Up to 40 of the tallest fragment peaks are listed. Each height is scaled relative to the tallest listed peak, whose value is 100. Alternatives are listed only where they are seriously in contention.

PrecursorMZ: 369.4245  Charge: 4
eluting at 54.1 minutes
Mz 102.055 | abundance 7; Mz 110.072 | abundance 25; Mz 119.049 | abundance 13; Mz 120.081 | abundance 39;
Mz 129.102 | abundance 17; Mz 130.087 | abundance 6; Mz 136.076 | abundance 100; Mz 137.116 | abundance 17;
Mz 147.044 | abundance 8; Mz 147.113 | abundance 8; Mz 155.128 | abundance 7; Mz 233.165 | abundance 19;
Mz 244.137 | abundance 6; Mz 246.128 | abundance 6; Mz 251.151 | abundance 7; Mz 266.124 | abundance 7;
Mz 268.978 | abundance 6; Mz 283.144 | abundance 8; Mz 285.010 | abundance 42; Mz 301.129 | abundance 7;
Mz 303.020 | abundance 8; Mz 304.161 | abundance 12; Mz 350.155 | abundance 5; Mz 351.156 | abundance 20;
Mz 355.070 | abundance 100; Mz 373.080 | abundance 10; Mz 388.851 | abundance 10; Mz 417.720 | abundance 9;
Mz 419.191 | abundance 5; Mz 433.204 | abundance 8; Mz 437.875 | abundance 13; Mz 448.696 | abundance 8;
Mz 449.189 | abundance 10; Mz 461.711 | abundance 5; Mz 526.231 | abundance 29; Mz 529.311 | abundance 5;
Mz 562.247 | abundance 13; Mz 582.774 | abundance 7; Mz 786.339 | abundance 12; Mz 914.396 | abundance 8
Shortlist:
- YFLHQSHEERE (99%)
Error: +3.5 ppm
Fragment assignments: {"102.055": "immonium E", "110.072": "immonium H", "120.081": "immonium F", "136.076": "immonium Y", "251.151": "int. LH", "266.124": "int. HQ", "283.144": "a2", "304.161": "y2", "350.155": "y5^2", "351.156": "y8^3", "388.851": "y9^3", "433.204": "y3", "437.875": "y10^3", "448.696": "y7-H2O^2", "449.189": "y7-NH3^2", "526.231": "y8^2", "562.247": "y4", "582.774": "y9^2", "786.339": "y6", "914.396": "y7"}

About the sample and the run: Organism: Homo sapiens. Conditions of this sample: material: prostate tissue, FFPE radical prostatectomy; extract: whole cell protein extract, FASP digest; method: super-SILAC spike-in, SAX fractionation, Q Exactive. Fragmentation by HCD.